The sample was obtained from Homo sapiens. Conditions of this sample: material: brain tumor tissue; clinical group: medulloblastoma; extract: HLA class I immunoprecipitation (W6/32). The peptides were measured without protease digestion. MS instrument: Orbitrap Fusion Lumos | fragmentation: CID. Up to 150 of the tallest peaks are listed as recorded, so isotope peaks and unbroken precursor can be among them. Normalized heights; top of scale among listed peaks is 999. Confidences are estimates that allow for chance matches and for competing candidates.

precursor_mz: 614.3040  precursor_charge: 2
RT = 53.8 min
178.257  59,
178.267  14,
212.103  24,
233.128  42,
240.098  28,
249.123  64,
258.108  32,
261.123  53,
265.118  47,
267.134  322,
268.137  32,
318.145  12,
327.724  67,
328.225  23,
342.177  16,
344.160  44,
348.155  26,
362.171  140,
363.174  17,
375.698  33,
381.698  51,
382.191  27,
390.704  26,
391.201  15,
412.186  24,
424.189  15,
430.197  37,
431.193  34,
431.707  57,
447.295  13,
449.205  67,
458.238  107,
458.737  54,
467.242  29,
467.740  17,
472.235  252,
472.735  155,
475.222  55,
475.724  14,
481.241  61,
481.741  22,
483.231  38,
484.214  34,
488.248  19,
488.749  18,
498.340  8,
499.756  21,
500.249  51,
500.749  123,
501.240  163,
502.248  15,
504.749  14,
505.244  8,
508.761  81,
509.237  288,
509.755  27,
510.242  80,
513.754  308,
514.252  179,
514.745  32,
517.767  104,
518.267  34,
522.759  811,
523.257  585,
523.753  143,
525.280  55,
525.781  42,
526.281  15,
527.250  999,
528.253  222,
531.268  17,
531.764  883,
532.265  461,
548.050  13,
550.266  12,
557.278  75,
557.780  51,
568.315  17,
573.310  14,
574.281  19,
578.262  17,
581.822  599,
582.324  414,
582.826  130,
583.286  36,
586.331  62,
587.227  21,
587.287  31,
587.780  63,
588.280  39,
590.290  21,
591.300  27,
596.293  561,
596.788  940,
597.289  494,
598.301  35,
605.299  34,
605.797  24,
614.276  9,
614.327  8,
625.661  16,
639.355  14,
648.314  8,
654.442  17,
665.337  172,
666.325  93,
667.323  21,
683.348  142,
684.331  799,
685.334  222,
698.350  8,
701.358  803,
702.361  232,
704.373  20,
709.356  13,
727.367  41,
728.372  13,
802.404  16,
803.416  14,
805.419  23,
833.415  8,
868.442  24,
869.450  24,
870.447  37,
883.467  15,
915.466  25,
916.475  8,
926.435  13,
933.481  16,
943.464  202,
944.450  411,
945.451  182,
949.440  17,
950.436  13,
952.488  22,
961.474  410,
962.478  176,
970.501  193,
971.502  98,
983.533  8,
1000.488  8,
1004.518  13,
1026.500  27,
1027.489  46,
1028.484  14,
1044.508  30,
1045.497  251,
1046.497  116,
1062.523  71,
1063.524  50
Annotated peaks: internal-PY-CO = 233.128, b2-H2O = 240.098, y2-H2O = 249.123, b2 = 258.108, internal-PY = 261.123, internal-YT = 265.118, y2 = 267.134, y2 13C = 268.137, b6-H2O 2+ = 342.177, internal-PYT-H2O = 344.160, internal-SPY = 348.155, internal-PYT = 362.171, internal-PYT 13C = 363.174, b7-H2O 2+ = 390.704, y3-H2O = 412.186, y3 = 430.197, internal-SPYT = 449.205, b8-H2O 2+ = 472.235, b8-H2O 2+ 13C = 472.735, b8 2+ = 481.241, b8 2+ 13C = 481.741, b4-H2O = 483.231, b4-NH3 = 484.214, b4 = 501.240, b4 13C = 502.248, y4-H2O = 509.237, y4-H2O 13C = 510.242, b9-H2O 2+ = 522.759, b9-H2O 2+ 13C = 523.257, y4 = 527.250, y4 13C = 528.253, b9 2+ = 531.764, b9 2+ 13C = 532.265, prec-H2O 2+ = 605.299, prec-H2O 2+ 13C = 605.797, b6-H2O = 683.348, b6-NH3 = 684.331, b6-NH3 13C = 685.334, b6 = 701.358, b6 13C = 702.361, y6-H2O = 709.356, y6 = 727.367, y6 13C = 728.372, y7 = 883.467, a8 = 933.481, b8-H2O = 943.464, b8-NH3 = 944.450, b8-NH3 13C = 945.451, y8-H2O = 952.488, b8 = 961.474, b8 13C = 962.478, y8 = 970.501, y8 13C = 971.502, b9-H2O = 1044.508, b9-NH3 = 1045.497, b9-NH3 13C = 1046.497, b9 = 1062.523, b9 13C = 1063.524
ID: QESRISPYTF, 99%
Mods: none
Calculated monoisotopic mass: 1226.5932 Da
Bonds covered: 7 of 9
Source protein: Guanylate cyclase soluble subunit beta-1 (GUCY1B1, Q02153)
Residues: 204-213
Order not fixed by the main ion series: Q1-E2, I5-S6